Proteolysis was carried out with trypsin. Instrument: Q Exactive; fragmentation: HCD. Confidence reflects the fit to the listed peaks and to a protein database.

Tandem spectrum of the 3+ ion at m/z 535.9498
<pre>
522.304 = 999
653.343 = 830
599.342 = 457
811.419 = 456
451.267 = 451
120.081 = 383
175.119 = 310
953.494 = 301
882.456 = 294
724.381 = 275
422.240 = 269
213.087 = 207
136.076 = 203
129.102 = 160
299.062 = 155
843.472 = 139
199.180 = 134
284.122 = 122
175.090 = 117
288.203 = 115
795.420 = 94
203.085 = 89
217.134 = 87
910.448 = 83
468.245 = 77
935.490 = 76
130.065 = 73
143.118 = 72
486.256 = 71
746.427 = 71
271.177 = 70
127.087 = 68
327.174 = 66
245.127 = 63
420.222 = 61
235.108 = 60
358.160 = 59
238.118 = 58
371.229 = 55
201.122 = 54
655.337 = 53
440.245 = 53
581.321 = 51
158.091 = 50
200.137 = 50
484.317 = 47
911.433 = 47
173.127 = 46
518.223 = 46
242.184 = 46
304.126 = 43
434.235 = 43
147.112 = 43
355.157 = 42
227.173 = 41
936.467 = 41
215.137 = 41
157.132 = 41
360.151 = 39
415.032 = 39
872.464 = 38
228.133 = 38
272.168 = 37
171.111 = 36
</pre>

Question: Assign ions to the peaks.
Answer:
ion	m/z
y1	175.119
y2	288.203
y3	451.267
y4	522.304
y5	653.343
y5++	327.174
y6	724.381
y7	795.420
y8	910.448
b2	242.184
b3	371.229
b4	486.256
b5	599.342
b7	811.419
b8	882.456
b9	953.494
y1-NH3	158.091
y2-NH3	271.177
b4-H2O	468.245
b9-H2O	935.490
b9-NH3	936.467
int AM-CO	175.090
int AM	203.085
int PD	213.087
int AY	235.108
int PDA	284.122
int LED	358.160
immonium Y	136.076

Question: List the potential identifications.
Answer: KLEDLPDAAMAYLR
Match confidence: very strong, 99%
Next best: none found